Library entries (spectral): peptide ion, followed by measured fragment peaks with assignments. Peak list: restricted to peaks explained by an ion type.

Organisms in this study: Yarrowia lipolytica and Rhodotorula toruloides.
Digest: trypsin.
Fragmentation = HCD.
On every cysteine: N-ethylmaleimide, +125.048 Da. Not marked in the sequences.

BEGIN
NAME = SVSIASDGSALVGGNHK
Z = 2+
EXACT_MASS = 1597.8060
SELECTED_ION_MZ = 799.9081
mz | Rel. Int. | ion
:--- | :--- | :---
159.111 | 230 | a2
187.106 | 261 | b2
256.129 | 369 | b3-18
274.138 | 328 | b3
341.217 | 217 | ALVG internal
369.213 | 299 | b4-18
512.255 | 356 | y5
663.351 | 178 | y14^2
706.860 | 583 | y15^2
724.411 | 157 | y7
939.498 | 476 | y10
1054.536 | 279 | y11
1141.557 | 869 | y12
1212.590 | 1000 | y13
END
Est. probability: 99%